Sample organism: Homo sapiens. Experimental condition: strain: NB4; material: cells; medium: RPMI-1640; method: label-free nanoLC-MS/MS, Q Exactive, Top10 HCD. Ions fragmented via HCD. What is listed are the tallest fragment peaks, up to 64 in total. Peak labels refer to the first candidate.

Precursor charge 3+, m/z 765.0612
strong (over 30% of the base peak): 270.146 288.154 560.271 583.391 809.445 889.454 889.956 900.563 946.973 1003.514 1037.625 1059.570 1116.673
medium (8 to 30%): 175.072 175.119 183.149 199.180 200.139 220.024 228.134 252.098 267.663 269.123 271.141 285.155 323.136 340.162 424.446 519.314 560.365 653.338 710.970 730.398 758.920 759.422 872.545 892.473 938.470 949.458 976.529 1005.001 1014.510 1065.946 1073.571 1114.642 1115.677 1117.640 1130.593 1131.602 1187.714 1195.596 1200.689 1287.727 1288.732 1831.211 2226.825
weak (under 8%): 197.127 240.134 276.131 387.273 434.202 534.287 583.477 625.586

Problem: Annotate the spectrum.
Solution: 175.12 (y_1+ +R) | 387.27 (y_3+ +LV) | 583.39 (y_5+ +PV) | 900.56 (y_8+ +GFL) | 1037.63 (y_9+ +H) | 519.31 (y_9++) | 1200.69 (y_10+ +Y) | 1287.73 (y_11+ +S) | 730.40 (y_13++ +TA) | 758.92 (y_14++ +G) | 809.45 (y_15++ +T) | 889.45 (y_16++ +C(cam)) | 946.97 (y_17++ +D) | 1003.51 (y_18++ +I) | 175.07 (b_2+ +SS) | 288.15 (b_3+ +I) | 938.47 (y_17-NH3++) | 270.15 (b_3-H2O+) | 197.13 (int PV) | 759.42 (y_14++ isotope) | 889.96 (y_16++ isotope)

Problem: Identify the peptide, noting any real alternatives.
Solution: SSIIDC(cam)TGTASYHGFLPVLVR, probability 99%

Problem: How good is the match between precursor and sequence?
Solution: m/z (calc) = 765.0597; error = +2.0 ppm.

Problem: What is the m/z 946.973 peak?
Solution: The ion y_17++ gives the peak at m/z 946.973; it corresponds to the last 17 residues (DCTGTASYHGFLPVLVR), charge 2+.

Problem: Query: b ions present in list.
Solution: b2 and b3.

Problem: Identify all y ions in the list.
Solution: y1, y3, y5, y8, y9, y10, y11, y13, y14, y15, y16, y17 and y18.